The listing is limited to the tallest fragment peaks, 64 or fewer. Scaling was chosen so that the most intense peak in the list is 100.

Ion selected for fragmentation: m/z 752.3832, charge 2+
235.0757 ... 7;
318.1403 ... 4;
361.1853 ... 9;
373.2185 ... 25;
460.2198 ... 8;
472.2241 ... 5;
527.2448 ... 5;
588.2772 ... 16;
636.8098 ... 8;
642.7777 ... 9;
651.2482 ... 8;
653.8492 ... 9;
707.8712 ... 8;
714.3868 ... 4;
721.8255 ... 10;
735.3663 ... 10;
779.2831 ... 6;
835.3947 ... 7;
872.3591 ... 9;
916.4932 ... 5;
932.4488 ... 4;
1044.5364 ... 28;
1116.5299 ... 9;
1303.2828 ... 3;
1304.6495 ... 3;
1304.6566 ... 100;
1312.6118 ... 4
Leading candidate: AQPYGATTNNLPTR, 0.90
Chemical formula: C64H102N20O22; Calculated mass: 1502.7478 Da; Precursor error: +2.7 ppm; Peptide ends: one end was not made by the enzyme; Residues the ladder does not order: A1-Q2, P3-Y4, G5-A6, N9-L11, P12-R14
Annotated peaks: {"y3+": 373.2185, "b4+": 460.2198, "b6+": 588.2772, "y6+": 714.3868, "y10+": 1044.5364, "y12+": 1304.6566, "b13-NH3+": 1312.6118}

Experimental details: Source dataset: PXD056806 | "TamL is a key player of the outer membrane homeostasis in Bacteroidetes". Taxonomy: Flavobacterium johnsoniae. Proteins were proteolysed with trypsin. Instrument of acquisition: timsTOF Pro.